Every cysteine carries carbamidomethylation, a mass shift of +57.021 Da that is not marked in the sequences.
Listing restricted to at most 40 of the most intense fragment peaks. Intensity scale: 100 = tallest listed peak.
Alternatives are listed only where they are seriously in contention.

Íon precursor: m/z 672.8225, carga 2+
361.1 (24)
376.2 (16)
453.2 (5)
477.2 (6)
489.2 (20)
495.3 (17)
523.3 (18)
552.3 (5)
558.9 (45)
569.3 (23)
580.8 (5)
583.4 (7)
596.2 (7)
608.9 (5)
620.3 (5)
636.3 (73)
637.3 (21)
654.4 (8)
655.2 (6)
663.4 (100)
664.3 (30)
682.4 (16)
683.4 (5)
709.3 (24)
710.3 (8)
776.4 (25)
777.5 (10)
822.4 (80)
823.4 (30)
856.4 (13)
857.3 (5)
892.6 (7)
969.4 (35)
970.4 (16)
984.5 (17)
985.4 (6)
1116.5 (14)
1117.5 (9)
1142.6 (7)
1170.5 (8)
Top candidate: LDFFWFQGER (near certain, 99%)
Monoisotopic mass: 1343.6299 Da | Precursor error: +0.4 ppm | Bond coverage: 7 of 9 | Protein: Uncharacterized protein (KP509_21G072300, A0A8T2SBT5) | Taxon: Ceratopteris richardii | Neutral mass: 1343.630 Da | Order taken from the database: L1-D2, G8-E9
Peak identities: 361.1 y3, 376.2 b3, 489.2 y4, 495.3 a4, 523.3 b4, 558.9 y8 2+, 636.3 y5, 637.3 y5 M+1, 663.4 parent-H2O 2+, 709.3 b5, 710.3 b5 M+1, 822.4 y6, 823.4 y6 M+1, 856.4 b6, 857.3 b6 M+1, 969.4 y7, 970.4 y7 M+1, 984.5 b7, 985.4 b7 M+1, 1116.5 y8, 1117.5 y8 M+1, 1142.6 a9, 1170.5 b9

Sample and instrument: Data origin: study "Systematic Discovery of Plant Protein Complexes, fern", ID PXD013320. The sample comes from Ceratopteris richardii. Sample conditions: run type: fraction series; material: frond extract; extract: native extract, size exclusion chromatography. Peptides were generated by digestion with trypsin. Instrument for these spectra: Orbitrap Fusion. Fragment m/z values are accurate only to about 0.5.